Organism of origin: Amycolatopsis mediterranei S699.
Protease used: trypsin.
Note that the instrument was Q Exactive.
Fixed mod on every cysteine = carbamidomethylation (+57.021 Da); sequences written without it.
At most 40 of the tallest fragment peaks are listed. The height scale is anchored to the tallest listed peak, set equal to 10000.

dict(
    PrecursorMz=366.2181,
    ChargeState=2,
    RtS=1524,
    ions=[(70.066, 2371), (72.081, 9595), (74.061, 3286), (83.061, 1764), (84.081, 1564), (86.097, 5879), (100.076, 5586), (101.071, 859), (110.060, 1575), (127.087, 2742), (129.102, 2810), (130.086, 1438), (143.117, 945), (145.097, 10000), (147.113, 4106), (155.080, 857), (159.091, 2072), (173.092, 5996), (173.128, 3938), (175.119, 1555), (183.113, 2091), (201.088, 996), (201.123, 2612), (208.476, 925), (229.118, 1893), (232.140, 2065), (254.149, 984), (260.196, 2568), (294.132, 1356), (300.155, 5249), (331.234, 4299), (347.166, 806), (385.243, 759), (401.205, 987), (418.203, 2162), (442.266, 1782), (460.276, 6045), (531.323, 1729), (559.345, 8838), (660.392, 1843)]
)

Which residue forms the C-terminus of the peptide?
Lysine, i.e. K.

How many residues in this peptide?
The peptide has 7 residues.

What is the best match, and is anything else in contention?
- ATVEALK | 0.99

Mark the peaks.
a2 = 145.097, imm V = 72.081, y5 = 559.345, y4 = 460.276, b2 = 173.092, imm L/I = 86.097, int. VEA = 300.155, y3 = 331.234, y1 = 147.113, int. TV-28 = 173.128, imm T = 74.061, y1-18 = 129.102, int. TV = 201.123, y2 = 260.196, int. TV-18 = 183.113, int. VE = 229.118, y6 = 660.392, y4-18 = 442.266, imm K-17 = 84.081, y1-17 = 130.086, int. EA = 201.088, b4 = 401.205, b3-18 = 254.149, b2-18 = 155.080

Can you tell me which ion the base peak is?
What appears at m/z 145.097 is a2, namely the first 2 residues (AT), charge 1+, minus CO.

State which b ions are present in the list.
b2 and b4.

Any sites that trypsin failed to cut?
There are none.

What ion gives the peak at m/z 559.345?
The ion y5 gives the peak at m/z 559.345; it corresponds to the last 5 residues (VEALK), charge 1+.